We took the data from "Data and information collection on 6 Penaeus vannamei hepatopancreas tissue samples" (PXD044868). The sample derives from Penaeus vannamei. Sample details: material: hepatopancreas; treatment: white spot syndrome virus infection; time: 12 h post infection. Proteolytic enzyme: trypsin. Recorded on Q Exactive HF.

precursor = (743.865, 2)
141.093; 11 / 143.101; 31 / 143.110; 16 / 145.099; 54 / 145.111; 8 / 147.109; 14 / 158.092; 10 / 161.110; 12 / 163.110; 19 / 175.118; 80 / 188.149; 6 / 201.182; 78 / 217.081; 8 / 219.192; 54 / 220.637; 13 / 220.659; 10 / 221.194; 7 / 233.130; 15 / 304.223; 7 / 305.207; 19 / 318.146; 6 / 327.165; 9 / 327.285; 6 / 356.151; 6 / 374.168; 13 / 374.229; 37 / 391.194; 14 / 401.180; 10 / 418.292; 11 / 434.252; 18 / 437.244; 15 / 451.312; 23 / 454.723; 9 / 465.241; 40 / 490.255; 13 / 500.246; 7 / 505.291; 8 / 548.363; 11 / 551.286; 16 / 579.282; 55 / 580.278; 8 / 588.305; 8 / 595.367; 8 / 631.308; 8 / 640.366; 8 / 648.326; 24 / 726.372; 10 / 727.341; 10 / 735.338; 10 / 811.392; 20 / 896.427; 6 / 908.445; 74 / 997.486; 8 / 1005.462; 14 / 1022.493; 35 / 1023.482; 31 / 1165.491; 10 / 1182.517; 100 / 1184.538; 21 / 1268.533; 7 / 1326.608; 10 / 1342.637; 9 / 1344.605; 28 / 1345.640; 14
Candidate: [+304.2054]-C[+57.0215]NPYGTVSER
Confidence: 0.99
Monoisotopic mass: 1485.7189 Da
Explained intensity: 36%
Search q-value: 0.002
Source protein: Laminin subunit gamma-1 (C7M84_012048, A0A3R7NXU5)
Residues: 583-592
Species: Penaeus vannamei
Neutral mass: 1485.715 Da
Residues the ladder does not order: S8-E9
Fragment assignments:
175.118	y1
391.194	y3
490.255	y4
648.326	y6
811.392	y7
908.445	y8
454.723	y8²⁺
1022.493	y9
465.241	b1
579.282	b2
896.427	b5
997.486	b6
158.092	y1-NH3
374.168	y3-NH3
631.308	y6-NH3
1005.462	y9-NH3
437.244	a1
551.286	a2
318.146	int PYG